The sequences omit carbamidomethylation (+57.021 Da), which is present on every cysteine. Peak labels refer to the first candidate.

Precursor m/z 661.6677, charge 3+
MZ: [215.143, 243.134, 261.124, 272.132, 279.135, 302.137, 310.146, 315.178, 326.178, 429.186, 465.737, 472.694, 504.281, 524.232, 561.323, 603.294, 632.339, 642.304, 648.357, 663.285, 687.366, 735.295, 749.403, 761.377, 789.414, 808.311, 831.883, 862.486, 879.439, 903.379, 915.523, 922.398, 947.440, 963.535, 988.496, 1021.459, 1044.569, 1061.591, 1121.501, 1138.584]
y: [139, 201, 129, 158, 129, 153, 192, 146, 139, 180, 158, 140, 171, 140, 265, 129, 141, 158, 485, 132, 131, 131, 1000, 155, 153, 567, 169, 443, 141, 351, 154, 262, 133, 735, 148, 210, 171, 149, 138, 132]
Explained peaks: y5+ 561.323, y6+ 648.357, y7+ 749.403, y8+ 862.486, y9+ 963.535, b4++ 261.124, b7+ 808.311, b10+ 1121.501, b8-H2O+ 903.379, internal-EL 243.134, internal-TAE 302.137
Leading candidate: YKDNDGDLVTITSTAELK
Match confidence: 90%
Chemical formula: C85H139N21O33; Theoretical neutral mass: 1981.9844 Da; Precursor error: -1.6 ppm; Intensity explained: 50%; Cleavages seen: 7 of 17; Precursor neutral mass: 1981.981 Da; Residues whose order the peaks leave open: Y1-N4, D5-D7, L8-V9, T14-K18

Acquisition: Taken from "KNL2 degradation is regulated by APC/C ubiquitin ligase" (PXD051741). This one is from Arabidopsis thaliana. Sample details: extract: IgG bead affinity purification, in-gel tryptic digest. Proteolysis was carried out with trypsin. Recorded on maXis.